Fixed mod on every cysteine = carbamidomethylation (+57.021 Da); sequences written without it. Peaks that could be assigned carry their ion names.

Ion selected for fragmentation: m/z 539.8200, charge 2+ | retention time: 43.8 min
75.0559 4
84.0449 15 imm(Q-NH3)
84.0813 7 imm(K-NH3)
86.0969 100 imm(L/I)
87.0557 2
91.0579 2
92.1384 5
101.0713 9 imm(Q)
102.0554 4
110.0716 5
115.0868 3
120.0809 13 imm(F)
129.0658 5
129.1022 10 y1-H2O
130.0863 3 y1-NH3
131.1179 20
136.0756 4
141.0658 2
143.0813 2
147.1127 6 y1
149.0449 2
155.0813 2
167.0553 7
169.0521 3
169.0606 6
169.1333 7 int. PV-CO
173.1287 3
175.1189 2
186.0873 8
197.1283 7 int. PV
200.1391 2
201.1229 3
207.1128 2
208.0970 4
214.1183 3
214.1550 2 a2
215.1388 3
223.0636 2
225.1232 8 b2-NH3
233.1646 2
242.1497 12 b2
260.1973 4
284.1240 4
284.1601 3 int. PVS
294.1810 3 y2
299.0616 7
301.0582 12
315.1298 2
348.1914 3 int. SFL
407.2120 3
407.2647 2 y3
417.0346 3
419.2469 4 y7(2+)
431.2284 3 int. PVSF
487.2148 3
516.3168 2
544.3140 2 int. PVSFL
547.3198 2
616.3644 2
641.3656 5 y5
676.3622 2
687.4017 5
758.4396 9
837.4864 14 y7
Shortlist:
#1 LQPVSFLFK - 99%
Calculated mass: 1077.6223 Da | Precursor error: +2.9 ppm | Matched intensity: 57% | Bonds covered: 5 of 8 | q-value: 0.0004 | Order taken from the database: L1-Q2, P3-V4, S5-F6

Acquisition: Species sampled: Roseburia intestinalis L1-82. The sample: strain: L1-82; genome: PRJNA30005; medium: YCFA with 0.5% acetylated galactoglucomannan; time: mid-exponential phase. Protease: trypsin. Mass spectrometer Q Exactive, fragmentation HCD.